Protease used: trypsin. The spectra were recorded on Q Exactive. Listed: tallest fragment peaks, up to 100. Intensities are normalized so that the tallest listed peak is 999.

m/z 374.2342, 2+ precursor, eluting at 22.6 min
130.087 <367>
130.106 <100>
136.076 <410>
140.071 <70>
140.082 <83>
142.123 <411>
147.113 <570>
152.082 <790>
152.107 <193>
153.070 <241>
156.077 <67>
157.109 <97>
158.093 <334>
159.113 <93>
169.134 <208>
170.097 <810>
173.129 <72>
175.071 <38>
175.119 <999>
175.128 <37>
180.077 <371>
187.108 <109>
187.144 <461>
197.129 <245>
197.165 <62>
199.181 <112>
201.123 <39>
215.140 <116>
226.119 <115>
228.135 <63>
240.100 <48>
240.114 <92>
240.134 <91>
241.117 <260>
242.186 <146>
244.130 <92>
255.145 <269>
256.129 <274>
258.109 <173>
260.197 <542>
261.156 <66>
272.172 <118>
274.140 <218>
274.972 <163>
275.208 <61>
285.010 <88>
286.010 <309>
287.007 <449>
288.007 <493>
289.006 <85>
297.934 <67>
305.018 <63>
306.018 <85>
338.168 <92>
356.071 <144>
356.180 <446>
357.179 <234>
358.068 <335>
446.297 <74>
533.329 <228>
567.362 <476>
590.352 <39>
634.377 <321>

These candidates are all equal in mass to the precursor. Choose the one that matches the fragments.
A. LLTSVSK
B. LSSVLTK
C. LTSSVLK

Which one? C, LTSSVLK. b and y ions that find a matching peak: 2 for A, 3 for B and 6 for C.

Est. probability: 95%
Marked peaks: 147.113: y1 | 260.197: y2 | 187.144: a2 | 130.087: y1-NH3 | 634.377: y6 | 256.129: int SSV-H2O | 197.129: b2-H2O | 533.329: y5 | 274.140: int SSV | 242.186: y2-H2O | 215.140: b2 | 446.297: y4